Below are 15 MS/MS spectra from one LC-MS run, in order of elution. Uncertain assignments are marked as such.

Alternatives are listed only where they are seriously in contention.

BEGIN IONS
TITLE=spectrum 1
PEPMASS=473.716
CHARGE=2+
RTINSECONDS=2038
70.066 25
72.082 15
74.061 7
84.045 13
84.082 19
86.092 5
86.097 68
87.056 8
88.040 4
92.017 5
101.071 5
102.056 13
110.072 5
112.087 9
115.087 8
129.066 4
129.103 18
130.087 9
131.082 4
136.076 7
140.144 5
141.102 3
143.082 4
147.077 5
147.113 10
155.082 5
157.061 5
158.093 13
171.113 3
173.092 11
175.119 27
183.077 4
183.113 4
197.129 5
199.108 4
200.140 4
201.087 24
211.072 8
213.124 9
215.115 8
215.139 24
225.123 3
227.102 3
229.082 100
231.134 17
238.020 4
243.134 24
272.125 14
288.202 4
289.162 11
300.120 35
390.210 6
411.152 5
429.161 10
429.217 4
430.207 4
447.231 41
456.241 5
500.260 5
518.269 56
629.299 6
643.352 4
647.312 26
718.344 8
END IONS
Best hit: [+27.9949]-EAAEAGTGGR
Certainty: 0.85
Could also be: n/a
Mods: formylation on the N-terminus; Explained intensity: 57%
Ion assignments: 229.082 b2 | 518.269 y6 | 447.231 y5 | 300.120 b3 | 175.119 y1 | 647.312 y7 | 201.087 a2 | 272.125 a3 | 102.056 immonium E | 84.045 immonium E-H2O | 158.093 y1-NH3 | 289.162 y3 | 429.161 b4 | 112.087 immonium R-NH3 | 211.072 b2-H2O | 718.344 y8 | 115.087 internal AA-CO | 215.115 y2-NH3 | 74.061 immonium T | 390.210 y4 | 629.299 y7-H2O | 411.152 b4-H2O | 500.260 y6-H2O | 101.071 internal AG-CO | 429.217 y5-H2O | 129.066 internal AG | 430.207 y5-NH3 | 143.082 internal AA

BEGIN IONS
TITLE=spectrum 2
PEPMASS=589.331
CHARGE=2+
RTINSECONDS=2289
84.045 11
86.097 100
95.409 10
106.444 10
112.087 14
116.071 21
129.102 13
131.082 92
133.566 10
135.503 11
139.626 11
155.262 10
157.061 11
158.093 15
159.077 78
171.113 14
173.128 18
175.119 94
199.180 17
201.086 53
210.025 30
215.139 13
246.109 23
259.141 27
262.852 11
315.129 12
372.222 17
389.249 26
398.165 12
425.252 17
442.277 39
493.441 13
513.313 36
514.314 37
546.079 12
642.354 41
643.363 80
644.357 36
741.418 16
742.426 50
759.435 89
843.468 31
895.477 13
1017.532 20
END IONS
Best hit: TGEAVRVAAFR as its M+1 isotope
Certainty: 0.35
Could also be: n/a
Ion assignments: 175.119 y1 | 131.082 a2 | 159.077 b2 | 158.093 y1-NH3 | 112.087 immonium R-NH3 | 84.045 immonium E-H2O

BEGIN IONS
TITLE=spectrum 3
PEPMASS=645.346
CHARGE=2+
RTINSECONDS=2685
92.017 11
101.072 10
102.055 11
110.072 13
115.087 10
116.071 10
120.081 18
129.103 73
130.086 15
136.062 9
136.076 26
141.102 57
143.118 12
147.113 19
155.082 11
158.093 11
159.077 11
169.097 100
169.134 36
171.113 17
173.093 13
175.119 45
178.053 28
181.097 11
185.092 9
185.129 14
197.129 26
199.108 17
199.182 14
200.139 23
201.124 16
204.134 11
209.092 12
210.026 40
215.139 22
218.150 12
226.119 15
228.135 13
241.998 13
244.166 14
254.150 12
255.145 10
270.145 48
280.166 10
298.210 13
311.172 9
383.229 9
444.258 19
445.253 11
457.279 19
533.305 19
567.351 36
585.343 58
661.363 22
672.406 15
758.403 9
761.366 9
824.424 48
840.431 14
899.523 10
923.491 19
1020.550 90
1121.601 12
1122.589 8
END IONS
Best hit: PATPVYQAVSTR
Certainty: 0.99
Could also be: n/a
Mods: none; Explained intensity: 38%
Ion assignments: 169.097 b2 | 1020.550 y9 | 141.102 a2 | 824.424 y7 | 270.145 b3 | 175.119 y1 | 136.076 immonium Y | 661.363 y6 | 923.491 y8 | 444.258 y4-H2O | 533.305 y5 | 1121.601 y10 | 158.093 y1-NH3 | 101.072 immonium Q

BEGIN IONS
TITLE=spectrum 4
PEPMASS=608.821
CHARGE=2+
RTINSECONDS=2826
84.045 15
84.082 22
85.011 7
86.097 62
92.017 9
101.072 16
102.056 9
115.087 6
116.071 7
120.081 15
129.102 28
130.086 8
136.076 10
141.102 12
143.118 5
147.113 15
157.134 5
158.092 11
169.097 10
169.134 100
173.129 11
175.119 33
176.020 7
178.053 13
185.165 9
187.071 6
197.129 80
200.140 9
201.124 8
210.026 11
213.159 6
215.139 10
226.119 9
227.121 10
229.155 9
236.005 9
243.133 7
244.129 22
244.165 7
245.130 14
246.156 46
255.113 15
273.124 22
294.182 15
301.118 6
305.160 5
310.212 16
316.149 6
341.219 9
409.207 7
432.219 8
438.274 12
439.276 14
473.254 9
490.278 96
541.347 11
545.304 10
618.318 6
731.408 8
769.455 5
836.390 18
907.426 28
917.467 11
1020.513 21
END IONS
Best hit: PVIAGSSDPAFR
Certainty: 0.99
Could also be: n/a
Mods: none; Explained intensity: 52%
Ion assignments: 169.134 a2 | 490.278 y4 | 197.129 b2 | 86.097 immonium L/I | 175.119 y1 | 907.426 y9 | 1020.513 y10 | 836.390 y8 | 310.212 b3 | 120.081 immonium F | 438.274 b5 | 141.102 internal PA-CO | 158.092 y1-NH3 | 169.097 internal PA | 341.219 internal VIAG | 473.254 y4-NH3 | 185.165 internal VI-CO | 213.159 internal VI | 305.160 y2-NH3

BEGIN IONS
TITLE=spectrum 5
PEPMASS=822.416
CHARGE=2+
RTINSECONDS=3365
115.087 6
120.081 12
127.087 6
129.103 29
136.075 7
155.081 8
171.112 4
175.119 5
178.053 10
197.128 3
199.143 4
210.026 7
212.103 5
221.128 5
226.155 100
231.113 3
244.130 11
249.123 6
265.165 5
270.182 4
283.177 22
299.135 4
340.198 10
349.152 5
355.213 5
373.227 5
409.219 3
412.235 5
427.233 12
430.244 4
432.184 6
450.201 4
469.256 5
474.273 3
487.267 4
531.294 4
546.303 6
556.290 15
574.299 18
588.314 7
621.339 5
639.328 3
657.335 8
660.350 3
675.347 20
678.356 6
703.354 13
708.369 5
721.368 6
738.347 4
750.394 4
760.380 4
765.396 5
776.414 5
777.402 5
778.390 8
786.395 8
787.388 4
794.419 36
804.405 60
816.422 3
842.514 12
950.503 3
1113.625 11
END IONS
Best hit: GGPPNN[+0.9840]GVVLGQYQSR
Certainty: 0.30
Could also be: n/a
Ion assignments: 136.075 immonium Y | 212.103 b3 | 175.119 y1 | 738.347 y6 | 950.503 y8

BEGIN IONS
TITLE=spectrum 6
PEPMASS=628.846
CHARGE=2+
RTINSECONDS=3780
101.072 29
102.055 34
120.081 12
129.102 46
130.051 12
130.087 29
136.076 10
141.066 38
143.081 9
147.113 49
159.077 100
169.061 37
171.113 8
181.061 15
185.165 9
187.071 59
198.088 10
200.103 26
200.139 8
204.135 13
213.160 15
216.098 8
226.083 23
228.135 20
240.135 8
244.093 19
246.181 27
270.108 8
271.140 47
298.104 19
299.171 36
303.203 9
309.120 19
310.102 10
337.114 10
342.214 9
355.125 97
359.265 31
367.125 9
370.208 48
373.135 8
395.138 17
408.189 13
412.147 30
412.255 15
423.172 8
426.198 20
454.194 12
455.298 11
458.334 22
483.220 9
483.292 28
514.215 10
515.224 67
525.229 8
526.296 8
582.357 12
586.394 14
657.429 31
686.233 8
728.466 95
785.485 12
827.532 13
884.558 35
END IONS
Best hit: [+57.0215]-EGEGVAAQVLVK
Certainty: 0.75
Could also be: E[+57.0215]GEGVAAQVLVK (0.05)
These differ only in where the modification sits.
Ion assignments for the first candidate: 159.077 a1 | 355.125 b3-H2O | 728.466 y7 | 187.071 b1 | 147.113 y1 | 370.208 internal VAAQ | 271.140 internal AAQ | 129.102 y1-H2O | 299.171 internal AQV | 884.558 y9 | 102.055 immonium E | 657.429 y6 | 359.265 y3 | 412.147 b4-H2O | 101.072 immonium Q | 130.087 y1-NH3 | 246.181 y2 | 200.103 internal AQ | 226.083 b2-H2O | 458.334 y4 | 228.135 internal QV | 244.093 b2 | 412.255 internal AQVL | 213.160 internal VL | 586.394 y5 | 827.532 y8 | 185.165 internal VL-CO | 143.081 internal AA | 373.135 b3 | 171.113 internal VA | 200.139 internal QV-CO | 216.098 a2

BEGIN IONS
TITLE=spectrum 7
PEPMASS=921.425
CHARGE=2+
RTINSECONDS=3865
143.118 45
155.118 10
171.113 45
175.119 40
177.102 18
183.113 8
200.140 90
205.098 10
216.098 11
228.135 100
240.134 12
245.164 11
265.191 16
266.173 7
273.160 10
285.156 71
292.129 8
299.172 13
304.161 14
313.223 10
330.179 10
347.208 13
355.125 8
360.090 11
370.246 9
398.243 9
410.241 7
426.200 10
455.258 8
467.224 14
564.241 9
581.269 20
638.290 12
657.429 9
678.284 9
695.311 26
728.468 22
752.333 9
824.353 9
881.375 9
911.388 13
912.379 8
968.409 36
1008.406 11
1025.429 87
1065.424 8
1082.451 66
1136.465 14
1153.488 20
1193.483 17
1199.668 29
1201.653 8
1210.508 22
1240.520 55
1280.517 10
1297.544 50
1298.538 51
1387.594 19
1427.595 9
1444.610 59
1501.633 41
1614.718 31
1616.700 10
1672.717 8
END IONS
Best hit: [+57.0215]-AVGLGFSQGGSENNYER
Certainty: 0.65
Could also be: n/a
Ion assignments: 228.135 b2 | 200.140 a2 | 1025.429 y9 | 285.156 b3 | 1444.610 y13 | 1240.520 y11 | 143.118 internal GL-CO | 171.113 internal GL | 175.119 y1 | 968.409 y8 | 1614.718 y15 | 695.311 y5 | 581.269 y4 | 1153.488 y10 | 1387.594 y12 | 177.102 internal GF-CO | 467.224 y3 | 304.161 y2 | 1136.465 y10-NH3 | 911.388 y7 | 1008.406 y9-NH3 | 216.098 internal SQ | 205.098 internal GF | 370.246 a4 | 1427.595 y13-NH3 | 824.353 y6 | 398.243 b4 | 678.284 y5-NH3 | 564.241 y4-NH3 | 292.129 internal GFS | 455.258 b5

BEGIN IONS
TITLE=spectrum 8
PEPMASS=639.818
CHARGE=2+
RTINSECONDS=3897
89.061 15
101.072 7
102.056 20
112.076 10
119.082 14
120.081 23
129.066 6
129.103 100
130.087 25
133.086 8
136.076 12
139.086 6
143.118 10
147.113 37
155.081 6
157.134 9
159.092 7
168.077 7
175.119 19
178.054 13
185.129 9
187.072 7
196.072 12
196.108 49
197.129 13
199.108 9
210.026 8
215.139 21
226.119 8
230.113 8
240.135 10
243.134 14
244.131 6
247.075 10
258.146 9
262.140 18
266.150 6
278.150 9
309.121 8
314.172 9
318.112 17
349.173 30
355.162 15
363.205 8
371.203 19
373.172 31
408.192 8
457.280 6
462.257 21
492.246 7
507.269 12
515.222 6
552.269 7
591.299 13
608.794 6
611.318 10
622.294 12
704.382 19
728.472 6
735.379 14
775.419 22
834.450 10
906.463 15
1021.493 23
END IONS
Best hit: [+27.9949]-TKDMALELSDK
Certainty: 0.90
Could also be: n/a
Mods: formylation on the N-terminus; Explained intensity: 47%
Ion assignments: 129.103 y1-H2O | 147.113 y1 | 373.172 b3 | 349.173 y3 | 130.087 y1-NH3 | 1021.493 y9 | 775.419 y7 | 462.257 y4 | 102.056 a1 | 704.382 y6 | 262.140 y2 | 318.112 internal DMA | 355.162 b3-H2O | 906.463 y8 | 591.299 y5 | 240.135 b2-H2O | 258.146 b2 | 314.172 internal ALE | 244.131 y2-H2O

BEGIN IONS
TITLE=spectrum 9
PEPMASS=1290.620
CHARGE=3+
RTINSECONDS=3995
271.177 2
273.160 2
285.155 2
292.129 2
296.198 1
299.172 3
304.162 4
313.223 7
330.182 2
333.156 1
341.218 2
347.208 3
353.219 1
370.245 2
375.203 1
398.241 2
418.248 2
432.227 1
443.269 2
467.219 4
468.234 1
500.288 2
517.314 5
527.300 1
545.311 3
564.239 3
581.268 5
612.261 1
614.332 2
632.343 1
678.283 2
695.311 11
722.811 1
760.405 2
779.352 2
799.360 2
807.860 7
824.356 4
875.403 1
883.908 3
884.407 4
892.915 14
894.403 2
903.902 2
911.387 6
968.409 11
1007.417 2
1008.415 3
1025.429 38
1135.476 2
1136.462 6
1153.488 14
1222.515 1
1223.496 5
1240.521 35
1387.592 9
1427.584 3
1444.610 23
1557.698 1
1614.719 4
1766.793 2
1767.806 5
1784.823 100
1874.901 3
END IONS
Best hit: NETFGPVVSIYPVESVAEAIEKANDTEYGLNASVWA
Certainty: 0.55
Could also be: n/a
Ion assignments: 1767.806 y16 | 884.407 y16^2+ | 760.405 y7 | 375.203 y3 | 875.403 y16-H2O^2+

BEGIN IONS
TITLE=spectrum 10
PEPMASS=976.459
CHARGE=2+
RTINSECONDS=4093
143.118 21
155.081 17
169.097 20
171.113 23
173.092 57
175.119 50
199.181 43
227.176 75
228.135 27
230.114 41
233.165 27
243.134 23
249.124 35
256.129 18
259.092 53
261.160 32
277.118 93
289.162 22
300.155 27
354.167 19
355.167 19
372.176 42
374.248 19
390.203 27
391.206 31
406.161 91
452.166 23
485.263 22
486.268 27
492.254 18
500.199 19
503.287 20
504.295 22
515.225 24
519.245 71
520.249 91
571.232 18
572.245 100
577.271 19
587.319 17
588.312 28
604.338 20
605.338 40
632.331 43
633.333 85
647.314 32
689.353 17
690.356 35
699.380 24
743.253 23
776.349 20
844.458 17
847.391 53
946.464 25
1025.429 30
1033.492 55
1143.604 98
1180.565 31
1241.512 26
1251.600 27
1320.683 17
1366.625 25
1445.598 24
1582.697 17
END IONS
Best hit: LSPASEDAFSVAEGTAEGGR as its M+1 isotope
Certainty: 0.99
Could also be: n/a
Mods: none; Explained intensity: 16%
Ion assignments: 1033.492 y11 | 847.391 y9 | 175.119 y1 | 647.314 y7 | 1180.565 y12 | 1251.600 y13 | 1366.625 y14 | 946.464 y10 | 289.162 y3 | 776.349 y8 | 1582.697 y16

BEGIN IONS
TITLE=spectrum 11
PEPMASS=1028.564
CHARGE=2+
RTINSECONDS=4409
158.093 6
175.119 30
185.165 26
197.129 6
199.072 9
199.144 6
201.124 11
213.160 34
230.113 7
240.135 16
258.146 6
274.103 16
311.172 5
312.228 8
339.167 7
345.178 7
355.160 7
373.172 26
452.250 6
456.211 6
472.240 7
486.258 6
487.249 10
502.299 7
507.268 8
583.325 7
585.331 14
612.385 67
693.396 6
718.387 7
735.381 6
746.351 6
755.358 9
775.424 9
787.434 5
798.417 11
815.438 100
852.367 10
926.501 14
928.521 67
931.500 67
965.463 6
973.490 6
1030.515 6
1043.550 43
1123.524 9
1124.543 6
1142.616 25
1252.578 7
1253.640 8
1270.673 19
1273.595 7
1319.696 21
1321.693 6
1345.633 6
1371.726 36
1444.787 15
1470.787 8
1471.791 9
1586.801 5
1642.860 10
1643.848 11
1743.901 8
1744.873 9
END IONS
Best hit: IVVTGDVTQVDLPGGATSGLR as its M+1 isotope
Certainty: 0.99
Could also be: n/a
Mods: none; Explained intensity: 57%
Ion assignments: 815.438 y9 | 928.521 y10 | 1043.550 y11 | 1371.726 y14 | 213.160 b2 | 175.119 y1 | 185.165 a2 | 373.172 internal VTGD | 1142.616 y12 | 1270.673 y13 | 274.103 internal TGD | 240.135 internal VTG-H2O | 585.331 b6 | 201.124 internal VT | 798.417 y9-NH3 | 1642.860 y17 | 1471.791 y15 isotope | 1253.640 y13-NH3 | 312.228 b3 | 1743.901 y18 | 1470.787 y15 | 230.113 internal TQ | 718.387 y8 | 158.093 y1-NH3 | 199.144 internal VV | 258.146 internal VTG

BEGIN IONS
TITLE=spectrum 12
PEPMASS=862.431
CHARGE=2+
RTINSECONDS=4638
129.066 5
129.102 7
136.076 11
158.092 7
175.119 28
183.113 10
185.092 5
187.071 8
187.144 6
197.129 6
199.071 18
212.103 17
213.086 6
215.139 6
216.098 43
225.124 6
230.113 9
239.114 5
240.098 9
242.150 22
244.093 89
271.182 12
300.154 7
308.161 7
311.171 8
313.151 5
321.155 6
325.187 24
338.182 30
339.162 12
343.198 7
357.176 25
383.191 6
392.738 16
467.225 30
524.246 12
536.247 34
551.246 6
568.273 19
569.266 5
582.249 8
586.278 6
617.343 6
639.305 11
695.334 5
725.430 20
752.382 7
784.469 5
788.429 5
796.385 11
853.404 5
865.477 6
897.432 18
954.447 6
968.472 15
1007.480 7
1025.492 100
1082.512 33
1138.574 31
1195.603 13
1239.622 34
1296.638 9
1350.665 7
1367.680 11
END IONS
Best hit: [+57.0215]-GELQTIGATTLDEYR
Certainty: 0.70
Could also be: n/a
Ion assignments: 1025.492 y9 | 244.093 b2 | 216.098 a2 | 1239.622 y11 | 1138.574 y10 | 338.182 y2 | 467.225 y3 | 175.119 y1 | 357.176 b3 | 325.187 internal LQT-H2O | 242.150 internal LQ | 568.273 b5-H2O | 897.432 y7 | 212.103 internal QT-H2O | 968.472 y8 | 339.162 b3-H2O | 796.385 y6 | 1367.680 y12 | 136.076 immonium Y | 230.113 internal QT | 582.249 y4 | 343.198 internal LQT | 158.092 y1-NH3 | 1007.480 y9-H2O | 1350.665 y12-NH3 | 321.155 y2-NH3 | 197.129 internal TI-H2O | 187.144 internal TI-CO | 586.278 b5 | 215.139 internal TI | 695.334 y5 | 129.066 internal GA

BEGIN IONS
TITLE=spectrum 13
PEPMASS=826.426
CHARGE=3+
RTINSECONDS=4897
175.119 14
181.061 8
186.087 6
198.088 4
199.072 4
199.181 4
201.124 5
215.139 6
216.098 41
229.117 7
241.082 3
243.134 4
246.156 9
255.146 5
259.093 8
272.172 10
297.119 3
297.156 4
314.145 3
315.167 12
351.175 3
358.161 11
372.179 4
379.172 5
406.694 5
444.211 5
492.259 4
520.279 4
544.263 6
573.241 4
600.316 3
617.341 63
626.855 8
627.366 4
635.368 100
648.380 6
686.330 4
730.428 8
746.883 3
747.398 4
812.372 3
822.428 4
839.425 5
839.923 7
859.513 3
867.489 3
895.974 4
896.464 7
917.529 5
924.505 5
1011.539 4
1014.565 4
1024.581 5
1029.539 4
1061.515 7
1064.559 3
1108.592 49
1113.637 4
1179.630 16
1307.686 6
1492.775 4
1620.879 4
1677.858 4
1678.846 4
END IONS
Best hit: SQVEEIIGQGQQAPSGHIPFTPR as its M+1 isotope
Certainty: 0.90
Could also be: n/a
Mods: none; Explained intensity: 61%
Ion assignments: 617.341 y5 | 1108.592 y10 | 216.098 b2 | 1179.630 y11 | 175.119 y1 | 315.167 b3 | 358.161 internal VEE | 272.172 y2 | 730.428 y6 | 259.093 internal EE | 229.117 internal VE | 839.923 y16^2+ isotope | 186.087 internal GQ | 215.139 internal EI-CO | 1307.686 y12 | 379.172 internal PSGH | 255.146 y2-NH3 | 201.124 internal VE-CO | 839.425 y16^2+ | 444.211 b4 | 924.505 y8 | 199.072 b2-NH3 | 372.179 internal EEI | 1492.775 y14 | 243.134 internal EI | 492.259 internal PSGHI | 686.330 b6 | 198.088 b2-H2O | 297.156 b3-H2O | 1677.858 y16 | 1011.539 y9 | 895.974 y17^2+ | 600.316 y5-NH3 | 746.883 y14^2+ | 314.145 internal QGQ | 241.082 internal EE-H2O | 867.489 y7

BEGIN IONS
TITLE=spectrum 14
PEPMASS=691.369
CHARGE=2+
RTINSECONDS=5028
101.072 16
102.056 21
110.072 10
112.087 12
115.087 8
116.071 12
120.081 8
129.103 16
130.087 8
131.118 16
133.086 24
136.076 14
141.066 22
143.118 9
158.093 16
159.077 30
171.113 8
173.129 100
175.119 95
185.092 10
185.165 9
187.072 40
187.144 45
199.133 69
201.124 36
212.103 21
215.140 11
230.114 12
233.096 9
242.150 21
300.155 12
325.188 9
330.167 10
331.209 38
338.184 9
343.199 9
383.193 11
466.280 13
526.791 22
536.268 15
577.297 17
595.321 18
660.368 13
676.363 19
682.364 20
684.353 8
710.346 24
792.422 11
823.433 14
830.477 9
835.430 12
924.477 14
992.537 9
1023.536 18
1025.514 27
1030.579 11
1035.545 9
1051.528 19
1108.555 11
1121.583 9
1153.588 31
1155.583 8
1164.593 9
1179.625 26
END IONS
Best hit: SLESLGISLEGVR, carrying a sodium ion in place of a proton (+21.982 Da) at an undetermined site
Certainty: 0.90
Could also be: n/a
Ion assignments: 173.129 a2 | 175.119 y1 | 331.209 y3 | 201.124 b2 | 102.056 immonium E | 682.364 p-H2O^2+ | 1051.528 b10 | 1023.536 a10 | 158.093 y1-NH3 | 660.368 y6 | 112.087 immonium R-NH3 | 300.155 internal LEG | 1030.579 y10 | 1108.555 b11 | 330.167 internal SLE | 1164.593 y11-NH3 | 830.477 y8

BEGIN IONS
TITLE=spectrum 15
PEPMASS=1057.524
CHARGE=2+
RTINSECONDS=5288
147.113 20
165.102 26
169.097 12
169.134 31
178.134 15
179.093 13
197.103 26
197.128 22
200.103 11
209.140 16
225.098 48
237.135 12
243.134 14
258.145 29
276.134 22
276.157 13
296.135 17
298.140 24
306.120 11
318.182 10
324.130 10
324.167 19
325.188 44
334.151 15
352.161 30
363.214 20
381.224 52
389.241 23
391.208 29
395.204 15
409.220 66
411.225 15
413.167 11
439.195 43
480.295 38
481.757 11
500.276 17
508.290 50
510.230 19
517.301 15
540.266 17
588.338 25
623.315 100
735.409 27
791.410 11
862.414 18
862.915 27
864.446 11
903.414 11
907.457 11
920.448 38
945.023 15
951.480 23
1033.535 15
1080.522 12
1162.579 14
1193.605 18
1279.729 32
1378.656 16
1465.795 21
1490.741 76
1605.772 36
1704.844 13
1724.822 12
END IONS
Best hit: IASHVDPAELESEFAQLEK as its M+1 isotope
Certainty: 0.99
Could also be: n/a
Mods: none; Explained intensity: 75%
Ion assignments: 623.315 b6 | 1490.741 y13 | 409.220 b4 | 381.224 a4 | 508.290 b5 | 225.098 internal SH | 439.195 internal SHVD | 920.448 b9 | 480.295 a5 | 1605.772 y14 | 352.161 internal HVD | 258.145 y2-H2O | 391.208 b4-H2O | 862.915 b16^2+ | 735.409 y6 | 197.103 internal SH-CO | 588.338 y5 | 298.140 internal PAE | 951.480 y8 | 389.241 y3 | 147.113 y1 | 324.167 internal SHV | 1193.605 y10 | 296.135 internal ASH | 540.266 internal PAELE | 500.276 y4-NH3 | 1378.656 b13 | 209.140 internal HV-CO | 517.301 y4 | 1033.535 b10 | 411.225 internal PAEL | 395.204 internal ASHV | 243.134 internal EL | 1162.579 b11 | 1704.844 y15 | 276.157 y2 | 1080.522 y9 | 1724.822 b16 | 237.135 internal HV | 169.097 internal PA | 864.446 y7 | 200.103 internal AQ | 791.410 b8 | 413.167 internal DPAE

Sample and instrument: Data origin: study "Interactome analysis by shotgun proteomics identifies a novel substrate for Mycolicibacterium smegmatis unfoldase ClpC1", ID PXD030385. The sample material stems from Mycolicibacterium smegmatis MC2 155. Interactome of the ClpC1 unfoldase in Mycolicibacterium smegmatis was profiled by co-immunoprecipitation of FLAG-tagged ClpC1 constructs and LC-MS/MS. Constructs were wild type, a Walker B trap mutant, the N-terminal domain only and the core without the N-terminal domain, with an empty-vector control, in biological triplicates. Experimental condition: strain: MC2155; treatment: anti-FLAG co-immunoprecipitation. For digestion, trypsin was used. Instrument for these spectra: Q Exactive.